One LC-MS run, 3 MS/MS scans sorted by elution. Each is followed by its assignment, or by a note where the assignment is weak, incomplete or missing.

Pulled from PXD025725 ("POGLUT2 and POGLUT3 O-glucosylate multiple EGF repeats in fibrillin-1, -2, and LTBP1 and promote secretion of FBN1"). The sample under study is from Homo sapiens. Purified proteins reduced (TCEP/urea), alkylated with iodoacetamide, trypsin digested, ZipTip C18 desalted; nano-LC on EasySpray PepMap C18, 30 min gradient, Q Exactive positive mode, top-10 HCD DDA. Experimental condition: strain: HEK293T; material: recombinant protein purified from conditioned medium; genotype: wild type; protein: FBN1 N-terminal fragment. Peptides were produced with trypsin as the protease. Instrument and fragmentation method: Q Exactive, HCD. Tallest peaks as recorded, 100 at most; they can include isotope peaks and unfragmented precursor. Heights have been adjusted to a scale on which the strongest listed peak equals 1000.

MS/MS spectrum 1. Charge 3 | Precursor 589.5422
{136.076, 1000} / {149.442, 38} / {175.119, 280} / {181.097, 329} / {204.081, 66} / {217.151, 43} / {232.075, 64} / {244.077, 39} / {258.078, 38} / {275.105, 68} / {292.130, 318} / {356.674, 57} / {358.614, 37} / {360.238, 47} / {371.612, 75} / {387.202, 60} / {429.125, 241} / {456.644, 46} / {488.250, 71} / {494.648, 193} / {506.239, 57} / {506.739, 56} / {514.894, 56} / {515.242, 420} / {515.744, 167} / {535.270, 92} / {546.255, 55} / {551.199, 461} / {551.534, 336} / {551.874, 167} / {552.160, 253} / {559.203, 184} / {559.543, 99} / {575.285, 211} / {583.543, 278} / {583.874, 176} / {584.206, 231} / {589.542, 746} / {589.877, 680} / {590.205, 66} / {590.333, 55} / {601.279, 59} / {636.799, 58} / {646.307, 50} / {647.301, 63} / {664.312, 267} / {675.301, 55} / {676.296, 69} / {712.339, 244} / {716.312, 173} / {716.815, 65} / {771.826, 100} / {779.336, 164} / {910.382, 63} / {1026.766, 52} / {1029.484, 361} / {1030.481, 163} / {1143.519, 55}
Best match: DGKNC(+57.02)EDMDEC(+57.02)SIR with a calcium ion in place of two protons (+37.947 Da) (unlocalised)
Estimated probability: 40%
Marked peaks: 175.119 (y1) | 371.612 (b6^2) | 429.125 (b7^2) | 494.648 (b8^2) | 535.270 (y4) | 552.160 (b9^2) | 583.543 (p-H2O^3) | 583.874 (p-H2O^3+i) | 584.206 (p-H2O^3+2i) | 589.542 (p^3) | 589.877 (p^3+i) | 646.307 (y5-H2O) | 664.312 (y5) | 779.336 (y6) | 910.382 (y7)

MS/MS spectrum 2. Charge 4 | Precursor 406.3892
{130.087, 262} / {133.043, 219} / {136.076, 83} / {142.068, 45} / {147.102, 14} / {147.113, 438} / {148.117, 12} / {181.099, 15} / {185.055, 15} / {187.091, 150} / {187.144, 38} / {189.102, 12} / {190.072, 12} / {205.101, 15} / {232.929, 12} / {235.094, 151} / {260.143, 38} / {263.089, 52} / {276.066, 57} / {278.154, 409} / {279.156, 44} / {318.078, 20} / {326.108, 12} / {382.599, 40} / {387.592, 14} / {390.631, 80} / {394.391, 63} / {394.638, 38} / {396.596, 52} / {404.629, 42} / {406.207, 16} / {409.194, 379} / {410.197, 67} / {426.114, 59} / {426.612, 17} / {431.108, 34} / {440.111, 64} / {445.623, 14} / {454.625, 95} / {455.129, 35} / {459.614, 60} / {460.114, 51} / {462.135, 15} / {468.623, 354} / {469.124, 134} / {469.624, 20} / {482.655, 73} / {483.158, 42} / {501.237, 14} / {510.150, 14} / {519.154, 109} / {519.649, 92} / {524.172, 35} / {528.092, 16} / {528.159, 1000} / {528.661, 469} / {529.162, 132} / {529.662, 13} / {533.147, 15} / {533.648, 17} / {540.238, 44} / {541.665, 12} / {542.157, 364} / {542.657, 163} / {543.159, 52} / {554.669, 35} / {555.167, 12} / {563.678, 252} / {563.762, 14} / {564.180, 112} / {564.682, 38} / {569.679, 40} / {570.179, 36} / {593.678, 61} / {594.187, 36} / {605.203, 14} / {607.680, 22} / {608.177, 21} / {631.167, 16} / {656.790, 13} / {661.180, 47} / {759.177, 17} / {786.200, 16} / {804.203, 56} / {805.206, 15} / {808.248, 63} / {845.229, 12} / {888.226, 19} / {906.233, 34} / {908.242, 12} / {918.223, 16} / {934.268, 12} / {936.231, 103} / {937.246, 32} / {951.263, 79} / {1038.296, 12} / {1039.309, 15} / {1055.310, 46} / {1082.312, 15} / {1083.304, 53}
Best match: C(+57.02)DEGYESGFMMMK with a calcium ion in place of two protons (+37.947 Da); the site is not settled
Estimated probability: 90%
Protein's organism: Homo sapiens
Marked peaks: 130.087 (y1-NH3) | 133.043 (a1) | 136.076 (Y immonium) | 147.113 (y1) | 148.117 (y1+i) | 205.101 (y3^2) | 260.143 (y2-H2O) | 276.066 (b2) | 278.154 (y2) | 279.156 (y2+i) | 409.194 (y3) | 410.197 (y3+i) | 462.135 (b4) | 540.238 (y4) | 908.242 (a8) | 918.223 (b8-H2O) | 936.231 (b8) | 1055.310 (a9) | 1083.304 (b9)

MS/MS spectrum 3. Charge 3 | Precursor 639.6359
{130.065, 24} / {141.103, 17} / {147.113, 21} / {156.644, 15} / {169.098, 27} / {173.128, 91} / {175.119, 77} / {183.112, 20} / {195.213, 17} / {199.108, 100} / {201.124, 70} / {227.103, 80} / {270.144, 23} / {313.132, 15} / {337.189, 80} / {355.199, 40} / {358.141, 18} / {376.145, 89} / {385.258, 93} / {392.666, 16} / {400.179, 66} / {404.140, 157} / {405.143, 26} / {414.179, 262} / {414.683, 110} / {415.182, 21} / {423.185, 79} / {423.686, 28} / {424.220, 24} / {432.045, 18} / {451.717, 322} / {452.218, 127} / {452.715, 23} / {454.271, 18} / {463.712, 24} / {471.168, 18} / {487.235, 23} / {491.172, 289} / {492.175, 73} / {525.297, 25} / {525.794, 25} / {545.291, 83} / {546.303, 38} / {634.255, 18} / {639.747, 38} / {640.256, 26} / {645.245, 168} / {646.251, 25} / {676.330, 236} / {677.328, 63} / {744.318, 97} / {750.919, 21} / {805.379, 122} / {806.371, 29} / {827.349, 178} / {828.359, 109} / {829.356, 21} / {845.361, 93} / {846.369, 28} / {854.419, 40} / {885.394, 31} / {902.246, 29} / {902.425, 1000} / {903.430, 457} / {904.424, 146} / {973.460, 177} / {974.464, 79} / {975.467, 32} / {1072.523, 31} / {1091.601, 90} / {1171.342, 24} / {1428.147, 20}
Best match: (+57.02)-C(+57.02)WSPGVTVAPEMC(+57.02)PIR
Estimated probability: 75%
Marked peaks: 141.103 (internal AP-CO) | 169.098 (internal AP) | 173.128 (internal VT-CO) | 175.119 (y1) | 183.112 (internal VT-H2O) | 199.108 (internal PE-CO) | 201.124 (internal VT) | 227.103 (internal PE) | 355.199 (internal PGVT) | 376.145 (a2) | 385.258 (y3) | 404.140 (b2) | 405.143 (b2+i) | 451.717 (y7^2) | 452.218 (y7^2+i) | 452.715 (y7^2+2i) | 454.271 (internal PGVTV) | 487.235 (y8^2) | 491.172 (b3) | 492.175 (b3+i) | 545.291 (y4) | 645.245 (b5) | 646.251 (b5+i) | 676.330 (y5) | 677.328 (y5+i) | 744.318 (b6) | 805.379 (y6) | 827.349 (b7-H2O) | 828.359 (b7-H2O+i) | 829.356 (b7-H2O+2i) | 845.361 (b7) | 846.369 (b7+i) | 885.394 (y7-NH3) | 902.425 (y7) | 903.430 (y7+i) | 973.460 (y8) | 974.464 (y8+i) | 975.467 (y8+2i) | 1072.523 (y9)